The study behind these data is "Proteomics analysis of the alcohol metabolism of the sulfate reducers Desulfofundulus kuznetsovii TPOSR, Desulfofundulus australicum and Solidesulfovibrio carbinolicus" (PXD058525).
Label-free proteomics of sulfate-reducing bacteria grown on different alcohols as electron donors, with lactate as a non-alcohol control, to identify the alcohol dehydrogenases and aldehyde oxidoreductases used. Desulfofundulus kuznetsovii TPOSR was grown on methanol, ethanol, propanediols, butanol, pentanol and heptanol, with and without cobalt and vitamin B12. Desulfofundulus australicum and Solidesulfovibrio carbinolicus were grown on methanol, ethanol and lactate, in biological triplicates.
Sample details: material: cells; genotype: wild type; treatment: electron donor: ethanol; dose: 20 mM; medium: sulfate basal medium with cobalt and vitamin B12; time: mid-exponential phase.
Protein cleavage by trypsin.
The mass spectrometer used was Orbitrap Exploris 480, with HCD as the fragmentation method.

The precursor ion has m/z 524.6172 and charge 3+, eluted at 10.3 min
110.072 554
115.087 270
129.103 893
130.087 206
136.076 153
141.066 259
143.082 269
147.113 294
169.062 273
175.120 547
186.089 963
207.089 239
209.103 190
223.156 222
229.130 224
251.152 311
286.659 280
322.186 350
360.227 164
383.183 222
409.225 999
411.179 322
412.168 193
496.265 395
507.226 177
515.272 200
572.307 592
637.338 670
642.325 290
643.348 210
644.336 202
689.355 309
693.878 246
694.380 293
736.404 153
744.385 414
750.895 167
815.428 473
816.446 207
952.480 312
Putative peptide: ANIAHLHATAPDAAAK - confident
Modified residues: none; Elemental formula: C68H110N22O21; Precursor mass error: +5.2 ppm; Backbone bonds with an ion: 11 of 15; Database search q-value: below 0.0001
Annotated peaks: 110.07 imm(H); 115.09 int(AA-CO); 129.10 y1-H2O+; 130.09 y1-NH3+; 143.08 int(AA); 147.11 y1+; 169.06 b2-NH3+; 186.09 b2+; 209.10 int(AH); 223.16 int(HL-CO); 251.15 int(HL); 286.66 y6++; 322.19 int(IAH); 360.23 y4+; 572.31 y6+; 637.34 y13++; 642.33 b13++; 643.35 y7+; 693.88 y14++; 694.38 y14++ 13C; 744.39 y8+; 750.90 y15++; 815.43 y9+; 952.48 y10+